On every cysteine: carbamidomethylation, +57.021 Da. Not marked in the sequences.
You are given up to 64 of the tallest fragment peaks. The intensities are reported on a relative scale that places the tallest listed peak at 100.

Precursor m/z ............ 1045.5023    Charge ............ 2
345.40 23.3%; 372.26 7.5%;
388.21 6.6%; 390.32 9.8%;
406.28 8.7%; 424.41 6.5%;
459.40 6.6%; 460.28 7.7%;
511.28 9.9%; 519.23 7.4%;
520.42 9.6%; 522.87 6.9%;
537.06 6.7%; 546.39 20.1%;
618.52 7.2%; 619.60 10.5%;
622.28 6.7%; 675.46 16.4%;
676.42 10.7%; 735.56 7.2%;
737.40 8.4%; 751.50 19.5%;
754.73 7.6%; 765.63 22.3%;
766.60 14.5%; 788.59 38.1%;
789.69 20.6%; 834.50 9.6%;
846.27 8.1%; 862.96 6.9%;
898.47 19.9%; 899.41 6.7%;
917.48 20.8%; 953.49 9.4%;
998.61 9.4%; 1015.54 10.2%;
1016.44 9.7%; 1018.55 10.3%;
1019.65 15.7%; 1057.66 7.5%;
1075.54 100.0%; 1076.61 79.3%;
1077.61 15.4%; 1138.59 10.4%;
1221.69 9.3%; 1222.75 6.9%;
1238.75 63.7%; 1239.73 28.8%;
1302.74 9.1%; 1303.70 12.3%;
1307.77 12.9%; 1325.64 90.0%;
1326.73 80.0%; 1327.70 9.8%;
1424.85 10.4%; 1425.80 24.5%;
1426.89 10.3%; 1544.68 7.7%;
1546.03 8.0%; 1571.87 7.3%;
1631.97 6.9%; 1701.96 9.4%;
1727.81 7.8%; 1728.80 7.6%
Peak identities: y3 +PTK (345.40), y4 +N (459.40), y5 +S (546.39), y6 +E (675.46), y7 +I (788.59), y8 +E (917.48), y9 +T (1018.55), y10 +G (1075.54), y11 +Y (1238.75), y12 +S (1325.64), y13 +V (1424.85), y14 +F (1571.87), b3 +FLE (390.32), b4 +E (519.23), b6 +FV (765.63), b8 +SY (1015.54), b11 +GTE (1302.74), b13 +IE (1544.68), b14 +S (1631.97), y10-H2O (1057.66), y11-NH3 (1221.69), y12-H2O (1307.77), b3-H2O (372.26), b7-H2O (834.50), b15-H2O (1727.81), a6 (737.40), y7 13C (789.69), y10 13C (1076.61), y11-NH3 13C (1222.75), y11 13C (1239.73), y12 13C (1326.73)
Candidates:
* FLEEFVSYGTEIESNPTK, very high, 99%
Mods: none; Elemental formula: C95H140N20O33; Calculated mass: 2088.9892 Da; Backbone bonds with an ion: 13 of 17; Precursor neutral mass: 2088.990 Da

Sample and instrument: Sample: Gallus gallus. Protease: trypsin. Which instrument? LTQ Orbitrap Velos. Fragment masses are of low resolution, good to about 0.5 m/z.